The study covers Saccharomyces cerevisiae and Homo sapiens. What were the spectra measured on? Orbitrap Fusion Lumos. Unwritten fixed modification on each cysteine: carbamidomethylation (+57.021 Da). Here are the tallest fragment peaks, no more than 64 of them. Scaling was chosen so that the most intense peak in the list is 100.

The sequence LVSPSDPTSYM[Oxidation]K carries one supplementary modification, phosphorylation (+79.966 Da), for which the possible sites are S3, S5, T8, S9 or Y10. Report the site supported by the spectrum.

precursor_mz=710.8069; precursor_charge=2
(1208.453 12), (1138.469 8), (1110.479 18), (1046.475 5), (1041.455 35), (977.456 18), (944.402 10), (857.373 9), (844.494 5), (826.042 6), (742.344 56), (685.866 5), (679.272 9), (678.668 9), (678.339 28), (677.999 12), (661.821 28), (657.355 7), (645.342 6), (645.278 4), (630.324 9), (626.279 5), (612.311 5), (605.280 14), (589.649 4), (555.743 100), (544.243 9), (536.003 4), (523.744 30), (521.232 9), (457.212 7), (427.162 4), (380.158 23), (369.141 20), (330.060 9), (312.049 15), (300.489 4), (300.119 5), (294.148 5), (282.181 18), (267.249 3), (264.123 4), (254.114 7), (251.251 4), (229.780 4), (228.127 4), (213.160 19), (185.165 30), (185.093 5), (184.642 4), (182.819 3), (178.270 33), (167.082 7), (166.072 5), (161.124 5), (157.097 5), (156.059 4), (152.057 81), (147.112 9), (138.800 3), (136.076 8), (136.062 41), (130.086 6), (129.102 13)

b3+ at 380.158, y8+ at 944.402 and y9+ at 1041.455 can be matched with the modification on S3, but not with it on S5. Checked against b3+ at 380.158, y6+ at 742.344 and y9+ at 1041.455: S3 fits, no fit for T8. Placement on S3 fits b3+ at 380.158, y6+ at 742.344 and y9+ at 1041.455; placement on S9 does not. The modification is placed on S3, which gives LVS[Phospho]PSDPTSYM[Oxidation]K.

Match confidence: confident
Peak labels:
147.112,y1+ +K
294.148,y2+ +M[Oxidation]
457.212,y3+ +Y
544.243,y4+ +S
742.344,y6+ +PT
857.373,y7+ +D
944.402,y8+ +S
1041.455,y9+ +P
521.232,y9++
1208.453,y10+ +S[Phospho]
213.160,b2+ +LV
380.158,b3+ +S[Phospho]
679.272,b6+ +PSD
129.102,y1-H2O+
130.086,y1-NH3+
977.456,y9-CH4SO+
1110.479,y10-H3PO4+
555.743,y10-H3PO4++
605.280,y11-H3PO4++
282.181,b3-H3PO4+
678.339,b7-H3PO4+
185.165,a2+
661.821,parent-H3PO4++
157.097,int(PS-CO)
167.082,int(PS-H2O)
185.093,int(PS)
300.119,int(PSD)
136.076,imm(Y)